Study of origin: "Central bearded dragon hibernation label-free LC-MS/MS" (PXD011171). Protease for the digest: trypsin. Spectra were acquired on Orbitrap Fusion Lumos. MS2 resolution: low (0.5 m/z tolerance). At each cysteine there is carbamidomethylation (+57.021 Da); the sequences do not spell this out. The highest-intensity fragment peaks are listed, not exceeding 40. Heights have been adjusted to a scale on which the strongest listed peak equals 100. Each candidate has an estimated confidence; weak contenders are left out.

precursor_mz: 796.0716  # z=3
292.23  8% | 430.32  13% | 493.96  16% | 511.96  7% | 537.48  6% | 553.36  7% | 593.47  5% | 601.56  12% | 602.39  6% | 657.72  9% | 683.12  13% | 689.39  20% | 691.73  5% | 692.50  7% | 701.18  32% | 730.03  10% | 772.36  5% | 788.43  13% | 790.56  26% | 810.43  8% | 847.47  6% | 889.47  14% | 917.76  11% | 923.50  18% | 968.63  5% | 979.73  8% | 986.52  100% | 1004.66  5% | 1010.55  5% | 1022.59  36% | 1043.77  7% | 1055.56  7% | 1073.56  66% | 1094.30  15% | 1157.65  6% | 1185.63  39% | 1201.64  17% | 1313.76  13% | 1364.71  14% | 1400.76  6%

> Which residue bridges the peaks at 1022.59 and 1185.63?
Delta = 163.04; match: tyrosine (Y) (residue mass 163.06).

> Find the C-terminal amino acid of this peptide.
Arginine, i.e. R.

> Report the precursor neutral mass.
(m/z − 1.00728) × 3 = 2385.193 Da.

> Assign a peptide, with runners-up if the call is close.
AKTDHGAEIVYKSPTVSGDASPR (99%)

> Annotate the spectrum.
430.32 y4; 689.39 y7; 788.43 y8; 889.47 y9; 986.52 y10; 493.96 y10^2; 1073.56 y11; 537.48 y11^2; 1201.64 y12; 601.56 y12^2; 1364.71 y13; 683.12 y13^2; 917.76 y18^2; 1043.77 y20^2; 1094.30 y21^2; 730.03 y21^3; 553.36 b5; 810.43 b8; 923.50 b9; 1022.59 b10; 511.96 b10^2; 1185.63 b11; 593.47 b11^2; 1313.76 b12; 1400.76 b13; 701.18 b13^2; 968.63 y10-H2O; 1055.56 y11-H2O; 1004.66 b10-H2O; 657.72 b12^2 or y19^3

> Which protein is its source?
Microtubule-associated protein (LOC110082048, A0ABM5GRP7), residues 576 to 598.

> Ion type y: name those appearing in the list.
y4, y7, y8, y9, y10, y11, y12, y13, y18, y20 and y21.

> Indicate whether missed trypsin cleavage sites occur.
It contains 2, located after K2 and K12.